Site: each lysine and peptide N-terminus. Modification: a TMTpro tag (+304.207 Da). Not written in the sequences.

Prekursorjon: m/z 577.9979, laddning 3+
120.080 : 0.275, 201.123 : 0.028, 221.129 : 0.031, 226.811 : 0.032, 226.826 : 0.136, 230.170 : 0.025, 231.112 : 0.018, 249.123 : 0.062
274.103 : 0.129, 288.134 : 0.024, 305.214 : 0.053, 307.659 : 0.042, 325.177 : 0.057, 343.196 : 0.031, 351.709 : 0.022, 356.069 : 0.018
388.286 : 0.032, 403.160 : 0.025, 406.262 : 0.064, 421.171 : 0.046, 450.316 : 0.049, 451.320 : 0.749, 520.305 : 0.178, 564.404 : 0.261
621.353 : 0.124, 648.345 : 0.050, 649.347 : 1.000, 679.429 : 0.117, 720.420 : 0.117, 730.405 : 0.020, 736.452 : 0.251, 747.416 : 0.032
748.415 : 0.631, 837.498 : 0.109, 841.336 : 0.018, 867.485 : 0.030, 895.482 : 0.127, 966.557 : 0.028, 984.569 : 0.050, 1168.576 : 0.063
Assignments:
y1 451.320
y2 564.404
y3 679.429
y4 736.452
y5 837.498
y6 984.569
b1 406.262
b2 520.305
b3 649.347
b4 748.415
b5 895.482
b8 1168.576
y6-H2O 966.557
b4-H2O 730.405
a3 621.353
a4 720.420
a5 867.485
internal FT-CO 221.129
internal FT-H2O 231.112
internal FT 249.123
internal TGD 274.103
internal FTGD 421.171
immonium F 120.080
tag ion 305.214
Plausible peptides:
#1 TNEVFTGDIK [99%]
Modifications: only the fixed ones | Elemental formula: C65[13C]14H128N14[15N]4O24 | Mass error: +1.1 ppm | Bonds covered: 9 of 9 | From protein: Putative translation initiation inhibitor (tdcF, Q6MM76) | Species: Bdellovibrio bacteriovorus | Precursor neutral mass: 1730.972 Da

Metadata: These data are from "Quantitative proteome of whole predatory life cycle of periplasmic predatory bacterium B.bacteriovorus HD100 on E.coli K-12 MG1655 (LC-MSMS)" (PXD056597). Organism: Bdellovibrio bacteriovorus HD100. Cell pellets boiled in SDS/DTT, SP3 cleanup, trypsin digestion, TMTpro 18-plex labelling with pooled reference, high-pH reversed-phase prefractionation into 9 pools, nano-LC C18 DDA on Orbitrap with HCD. Sample details: strain: HD100 and K-12 MG1655; material: cell pellet; genotype: wild type; medium: Ca/HEPES buffer. Proteolysis was carried out with trypsin. The spectra were recorded on Orbitrap Fusion Lumos.